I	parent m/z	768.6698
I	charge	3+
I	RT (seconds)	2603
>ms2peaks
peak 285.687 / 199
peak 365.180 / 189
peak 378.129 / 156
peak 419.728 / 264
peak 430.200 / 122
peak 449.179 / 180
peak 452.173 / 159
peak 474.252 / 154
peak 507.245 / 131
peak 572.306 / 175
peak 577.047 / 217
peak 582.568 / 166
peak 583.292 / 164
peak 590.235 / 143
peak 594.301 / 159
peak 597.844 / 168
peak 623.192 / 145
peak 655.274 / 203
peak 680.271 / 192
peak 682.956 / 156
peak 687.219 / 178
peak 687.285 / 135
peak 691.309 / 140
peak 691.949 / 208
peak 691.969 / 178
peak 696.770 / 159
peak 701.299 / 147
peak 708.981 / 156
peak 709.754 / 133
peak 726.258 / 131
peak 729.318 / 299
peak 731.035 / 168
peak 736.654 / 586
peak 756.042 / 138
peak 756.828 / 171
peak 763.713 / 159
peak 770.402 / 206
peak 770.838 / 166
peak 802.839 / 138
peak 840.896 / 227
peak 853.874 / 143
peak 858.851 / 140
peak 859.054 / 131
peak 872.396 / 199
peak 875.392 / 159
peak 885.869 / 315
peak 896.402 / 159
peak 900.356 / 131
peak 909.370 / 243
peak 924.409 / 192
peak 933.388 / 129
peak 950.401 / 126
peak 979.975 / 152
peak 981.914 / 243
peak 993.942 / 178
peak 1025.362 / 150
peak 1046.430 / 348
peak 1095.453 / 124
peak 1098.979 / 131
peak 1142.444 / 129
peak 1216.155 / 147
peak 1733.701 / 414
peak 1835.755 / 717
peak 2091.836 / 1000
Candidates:
1. VLEQTEM(ox)PSFHAQYM(ox)DSMK	0.70
2. VLEQTEM(ox)PSFHAQYMDSM(ox)K	0.20
Too few site-determining ions to place the modification firmly.
Measured neutral mass: 2302.988 Da
Ion assignments for the first candidate:
| m/z | ion |
|---|---|
| 365.180 | y3 |
| 729.318 | y12^2+ |
| 802.839 | y13^2+ |
| 1733.701 | y14 |
| 981.914 | y16^2+ |
| 2091.836 | y17 |
| 1046.430 | y17^2+ |
| 900.356 | y7-H2O |
| 770.838 | y13-CH4SO^2+ |
| 858.851 | y14-NH3^2+ |
| 909.370 | y15-NH3^2+ |

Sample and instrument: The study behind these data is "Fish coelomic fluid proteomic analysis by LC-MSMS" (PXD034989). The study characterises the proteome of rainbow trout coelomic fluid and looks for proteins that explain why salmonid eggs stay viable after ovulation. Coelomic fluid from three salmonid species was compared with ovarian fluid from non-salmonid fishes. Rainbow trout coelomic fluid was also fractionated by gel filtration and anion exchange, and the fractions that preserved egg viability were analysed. Proteins were subjected to digestion with trypsin. Instrument used: timsTOF Pro.